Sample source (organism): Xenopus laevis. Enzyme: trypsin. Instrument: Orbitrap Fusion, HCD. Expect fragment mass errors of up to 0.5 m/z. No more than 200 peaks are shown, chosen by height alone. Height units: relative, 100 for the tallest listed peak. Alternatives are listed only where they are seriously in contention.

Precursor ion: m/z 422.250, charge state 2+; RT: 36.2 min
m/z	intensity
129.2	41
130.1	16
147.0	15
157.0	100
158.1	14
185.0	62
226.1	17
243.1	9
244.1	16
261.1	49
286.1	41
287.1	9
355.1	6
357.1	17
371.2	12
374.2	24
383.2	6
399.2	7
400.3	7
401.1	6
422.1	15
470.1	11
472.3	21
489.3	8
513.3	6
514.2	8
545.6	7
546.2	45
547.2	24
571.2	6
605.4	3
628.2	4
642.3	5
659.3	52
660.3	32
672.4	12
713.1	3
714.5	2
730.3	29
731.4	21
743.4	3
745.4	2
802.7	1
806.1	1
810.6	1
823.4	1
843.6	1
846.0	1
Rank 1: LALGDLNK
Confidence: 99%
Modifications: none
Elemental formula: C37H66N10O12
Calculated mass: 842.4862 Da
Bond coverage: 7 of 7
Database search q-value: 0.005
Neutral mass: 842.485 Da
Specificity: one end was not made by the enzyme
Residues whose order the peaks leave open: none
Interpreted peaks: a2 (157.0); b2 (185.0); y6 (659.3); y2 (261.1); y5 (546.2); y1-H2O (129.2); y7 (730.3); y3 (374.2); y4-NH3 (472.3); y3-NH3 (357.1); y2-NH3 (244.1); y1 (147.0); b5 (470.1); y2-H2O (243.1); y4 (489.3); b4 (355.1); y6-NH3 (642.3)